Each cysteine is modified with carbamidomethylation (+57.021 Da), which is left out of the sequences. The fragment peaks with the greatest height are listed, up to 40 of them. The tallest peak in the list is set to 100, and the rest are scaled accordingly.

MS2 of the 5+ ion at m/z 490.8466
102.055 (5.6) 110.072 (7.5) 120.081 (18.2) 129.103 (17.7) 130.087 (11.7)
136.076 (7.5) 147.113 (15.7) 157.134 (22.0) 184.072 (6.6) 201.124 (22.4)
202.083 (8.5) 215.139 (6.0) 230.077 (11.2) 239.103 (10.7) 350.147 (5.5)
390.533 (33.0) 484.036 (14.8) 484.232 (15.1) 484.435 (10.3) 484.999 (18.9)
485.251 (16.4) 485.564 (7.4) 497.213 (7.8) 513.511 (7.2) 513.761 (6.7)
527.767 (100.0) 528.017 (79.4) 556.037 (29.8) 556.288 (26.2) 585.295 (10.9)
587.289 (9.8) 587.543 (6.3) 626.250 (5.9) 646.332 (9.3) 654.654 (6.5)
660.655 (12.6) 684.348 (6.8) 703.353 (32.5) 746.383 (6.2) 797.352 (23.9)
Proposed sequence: NDLGNPRGTLQDGTRRFTCSGK (confidence 0.90)
PTMs: only the fixed ones
Molecular formula: C99H164N36O35S
Monoisotopic mass: 2449.1881 Da
Precursor error: +3.5 ppm
Matched intensity: 26%
Bond coverage: 6 of 21
Species: Homo sapiens
Measured neutral mass: 2449.197 Da
Order not fixed by the main ion series: N1-D2, P6-D12, G13-G21
Peaks accounted for:
102.055 (5.6)(n/a) 110.072 (7.5)(n/a) 120.081 (18.2)(immonium F) 129.103 (17.7)(y1-H2O) 130.087 (11.7)(y1-NH3)
136.076 (7.5)(n/a) 147.113 (15.7)(y1) 157.134 (22.0)(n/a) 184.072 (6.6)(n/a) 201.124 (22.4)(n/a)
202.083 (8.5)(a2) 215.139 (6.0)(n/a) 230.077 (11.2)(b2) 239.103 (10.7)(n/a) 350.147 (5.5)(n/a)
390.533 (33.0)(y10 3+) 484.036 (14.8)(n/a) 484.232 (15.1)(n/a) 484.435 (10.3)(n/a) 484.999 (18.9)(n/a)
485.251 (16.4)(n/a) 485.564 (7.4)(n/a) 497.213 (7.8)(n/a) 513.511 (7.2)(n/a) 513.761 (6.7)(n/a)
527.767 (100.0)(n/a) 528.017 (79.4)(n/a) 556.037 (29.8)(n/a) 556.288 (26.2)(n/a) 585.295 (10.9)(y10 2+)
587.289 (9.8)(n/a) 587.543 (6.3)(n/a) 626.250 (5.9)(n/a) 646.332 (9.3)(y17 3+) 654.654 (6.5)(n/a)
660.655 (12.6)(n/a) 684.348 (6.8)(y18 3+) 703.353 (32.5)(y19 3+) 746.383 (6.2)(n/a) 797.352 (23.9)(n/a)

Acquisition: Organism: Homo sapiens. Proteins were subjected to digestion with trypsin. Fragmentation used: HCD.